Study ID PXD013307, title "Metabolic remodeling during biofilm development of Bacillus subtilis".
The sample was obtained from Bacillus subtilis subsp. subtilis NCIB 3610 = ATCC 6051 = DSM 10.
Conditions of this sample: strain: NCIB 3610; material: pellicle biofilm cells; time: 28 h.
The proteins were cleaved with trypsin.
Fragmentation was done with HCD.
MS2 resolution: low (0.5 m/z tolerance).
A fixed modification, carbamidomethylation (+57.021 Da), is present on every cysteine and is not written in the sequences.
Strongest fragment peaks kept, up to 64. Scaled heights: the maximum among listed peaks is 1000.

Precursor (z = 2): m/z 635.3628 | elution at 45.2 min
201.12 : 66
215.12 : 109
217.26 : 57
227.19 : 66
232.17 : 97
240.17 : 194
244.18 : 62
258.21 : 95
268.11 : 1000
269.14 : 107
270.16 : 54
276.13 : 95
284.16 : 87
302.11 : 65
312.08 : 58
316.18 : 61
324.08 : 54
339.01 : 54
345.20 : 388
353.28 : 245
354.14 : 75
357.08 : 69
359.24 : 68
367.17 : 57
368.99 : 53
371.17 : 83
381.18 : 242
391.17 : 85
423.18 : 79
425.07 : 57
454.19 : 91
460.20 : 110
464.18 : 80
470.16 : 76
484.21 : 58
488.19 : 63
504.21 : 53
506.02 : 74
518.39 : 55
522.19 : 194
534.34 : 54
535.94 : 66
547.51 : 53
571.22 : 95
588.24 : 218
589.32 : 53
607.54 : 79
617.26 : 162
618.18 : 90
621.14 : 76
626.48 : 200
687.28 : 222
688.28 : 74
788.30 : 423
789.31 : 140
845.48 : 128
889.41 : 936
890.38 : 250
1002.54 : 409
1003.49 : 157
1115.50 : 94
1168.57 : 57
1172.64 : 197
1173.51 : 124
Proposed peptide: PGLLTTVQDIGR (99%)
Error: +1.7 ppm
Backbone bonds with an ion: 10 of 11
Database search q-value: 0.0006
Source protein: 5-oxoprolinase subunit C (pxpC, Q7WY77)
Position in protein: 6-17
Species: Bacillus subtilis
Residues the ladder does not order: G11-R12
Explained peaks:
* 268.11 = b3
* 889.41 = y8
* 788.30 = y7
* 1002.54 = y9
* 345.20 = y3
* 890.38 = y8 isotope
* 353.28 = a4
* 381.18 = b4
* 687.28 = y6
* 588.24 = y5
* 626.48 = p-H2O²⁺
* 1172.64 = y11
* 240.17 = a3
* 1003.49 = y9 isotope
* 789.31 = y7 isotope
* 1173.51 = y11 isotope
* 460.20 = y4
* 215.12 = y2-NH3
* 232.17 = y2
* 571.22 = y5-NH3
* 1115.50 = y10
* 454.19 = a5
* 464.18 = b5-H2O
* 688.28 = y6 isotope
* 589.32 = y5 isotope